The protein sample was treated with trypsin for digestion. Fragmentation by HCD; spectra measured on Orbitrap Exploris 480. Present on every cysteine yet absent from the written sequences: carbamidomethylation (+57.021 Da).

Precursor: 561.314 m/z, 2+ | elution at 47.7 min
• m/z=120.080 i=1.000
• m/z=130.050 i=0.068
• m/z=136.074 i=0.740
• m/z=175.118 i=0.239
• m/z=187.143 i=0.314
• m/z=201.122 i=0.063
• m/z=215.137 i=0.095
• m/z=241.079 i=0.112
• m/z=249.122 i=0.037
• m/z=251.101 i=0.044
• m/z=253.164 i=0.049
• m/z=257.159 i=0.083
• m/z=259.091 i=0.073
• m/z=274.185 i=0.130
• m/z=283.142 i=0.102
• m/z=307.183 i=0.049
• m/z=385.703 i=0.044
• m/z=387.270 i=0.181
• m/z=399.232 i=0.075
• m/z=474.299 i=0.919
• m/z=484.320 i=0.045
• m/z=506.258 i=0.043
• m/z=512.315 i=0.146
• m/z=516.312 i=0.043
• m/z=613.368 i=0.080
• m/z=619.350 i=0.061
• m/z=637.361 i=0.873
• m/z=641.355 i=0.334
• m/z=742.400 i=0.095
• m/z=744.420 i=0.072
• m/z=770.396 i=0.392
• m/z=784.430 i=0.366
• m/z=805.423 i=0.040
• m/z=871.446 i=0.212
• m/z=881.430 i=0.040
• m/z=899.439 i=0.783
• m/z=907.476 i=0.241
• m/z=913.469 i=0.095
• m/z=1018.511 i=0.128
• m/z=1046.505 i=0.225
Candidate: TLYDLLEVR
Confidence: 98%
Calculated monoisotopic mass: 1120.6128 Da; Share of listed intensity explained: 22%; Backbone bonds with an ion: 5 of 8; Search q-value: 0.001; Order taken from the database: T1-L2, D4-L5, L6-E7
Assignments: 175.118 = y1, 274.185 = y2, 516.312 = y4, 744.420 = y6, 907.476 = y7, 215.137 = b2, 257.159 = y2-NH3, 187.143 = a2, 136.074 = immonium Y
Another precursor seems to contribute: LRELEEEFYSLVR/3 at m/z 561.63, with 387.270 = y3, 399.232 = b3, 474.299 = y4, 512.315 = b4, 637.361 = y5, 641.355 = b5, 770.396 = b6, 784.430 = y6, 899.439 = b7, 913.469 = y7, 1046.505 = b8